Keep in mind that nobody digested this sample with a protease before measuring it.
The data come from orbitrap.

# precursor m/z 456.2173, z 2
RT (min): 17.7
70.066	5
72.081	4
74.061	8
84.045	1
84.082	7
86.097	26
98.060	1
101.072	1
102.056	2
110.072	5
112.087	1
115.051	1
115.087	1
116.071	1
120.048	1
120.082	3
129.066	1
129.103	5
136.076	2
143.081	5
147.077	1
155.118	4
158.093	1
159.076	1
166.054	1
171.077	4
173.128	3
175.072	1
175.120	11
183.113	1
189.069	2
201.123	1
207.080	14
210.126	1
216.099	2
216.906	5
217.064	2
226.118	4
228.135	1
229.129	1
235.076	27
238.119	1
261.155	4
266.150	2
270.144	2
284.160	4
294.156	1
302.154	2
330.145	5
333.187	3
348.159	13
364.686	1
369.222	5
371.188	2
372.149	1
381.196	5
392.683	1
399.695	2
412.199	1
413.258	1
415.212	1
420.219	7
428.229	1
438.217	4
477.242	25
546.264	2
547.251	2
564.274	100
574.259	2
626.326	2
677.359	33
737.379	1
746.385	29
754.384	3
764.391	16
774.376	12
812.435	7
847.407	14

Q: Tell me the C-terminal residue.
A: R, arginine.

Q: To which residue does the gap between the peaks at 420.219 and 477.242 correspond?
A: Peak-to-peak difference 57.023; matches glycine (G), residue mass 57.021.

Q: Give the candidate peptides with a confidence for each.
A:
#1 M[Oxidation]SISGSSAR - 99%

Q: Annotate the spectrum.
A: 175.120 y1 | 333.187 y3 | 420.219 y4 | 477.242 y5 | 564.274 y6 | 677.359 y7 | 764.391 y8 | 235.076 b2 | 348.159 b3 | 158.093 y1-NH3 | 229.129 y2-NH3 | 546.264 y6-H2O | 547.251 y6-NH3 | 746.385 y8-H2O | 171.077 b2-CH4SO | 217.064 b2-H2O | 284.160 b3-CH4SO | 330.145 b3-H2O | 120.048 a1 | 207.080 a2 | 147.077 internal SS-CO | 159.076 internal SA | 173.128 internal SI-CO | 175.072 internal SS | 183.113 internal SI-H2O | 201.123 internal SI | 86.097 imm. L/I | 112.087 imm. R-NH3

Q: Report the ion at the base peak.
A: m/z 564.274 represents y6, namely the last 6 residues (SGSSAR), charge 1+.

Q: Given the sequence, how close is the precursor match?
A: The mass error is +2.4 ppm, as the calculated m/z is 456.2162.